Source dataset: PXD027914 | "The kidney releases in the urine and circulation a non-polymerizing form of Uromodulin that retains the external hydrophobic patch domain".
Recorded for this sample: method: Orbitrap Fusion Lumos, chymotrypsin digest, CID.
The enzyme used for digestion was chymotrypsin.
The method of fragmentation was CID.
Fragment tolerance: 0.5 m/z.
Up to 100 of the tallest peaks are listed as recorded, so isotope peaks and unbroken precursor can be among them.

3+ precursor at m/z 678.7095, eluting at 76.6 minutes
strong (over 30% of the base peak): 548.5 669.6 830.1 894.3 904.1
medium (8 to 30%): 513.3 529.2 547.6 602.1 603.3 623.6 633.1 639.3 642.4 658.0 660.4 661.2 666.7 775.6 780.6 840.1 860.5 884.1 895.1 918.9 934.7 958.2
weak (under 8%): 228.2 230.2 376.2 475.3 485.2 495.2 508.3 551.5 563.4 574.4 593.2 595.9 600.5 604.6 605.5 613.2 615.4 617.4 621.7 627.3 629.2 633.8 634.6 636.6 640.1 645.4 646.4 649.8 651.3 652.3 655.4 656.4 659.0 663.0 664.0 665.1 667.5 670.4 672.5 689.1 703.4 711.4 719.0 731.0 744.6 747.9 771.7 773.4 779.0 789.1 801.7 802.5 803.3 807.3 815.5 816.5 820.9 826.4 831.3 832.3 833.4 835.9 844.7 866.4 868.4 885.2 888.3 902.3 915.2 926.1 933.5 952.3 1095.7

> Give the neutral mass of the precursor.
The expression (m/z − 1.00728) × 3 evaluates to 2033.107 Da.

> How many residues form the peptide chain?
Peptide length = 17 residues.

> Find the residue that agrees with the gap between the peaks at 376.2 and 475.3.
The gap is 99.1, which matches valine (V), residue mass 99.1.

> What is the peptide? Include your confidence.
1) VQKEILDKFTEEVVKQT (prob. 0.99)

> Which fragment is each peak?
228.2 [b2], 376.2 [y3], 475.3 [y4], 485.2 [b4], 574.4 [y5], 602.1 [b10++], 603.3 [y15+++], 639.3 [b16+++], 666.7 [b11++], 703.4 [y6], 711.4 [b6], 775.6 [y13++], 780.6 [b13++], 826.4 [b7], 830.1 [b14++], 840.1 [y14++], 894.3 [b15++], 904.1 [y15++], 933.5 [y8], 958.2 [b16++]

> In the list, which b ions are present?
b2, b4, b6, b7, b10, b11, b13, b14, b15 and b16.

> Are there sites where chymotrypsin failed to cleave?
No cut occurred after L6 and F9, so the count is 2.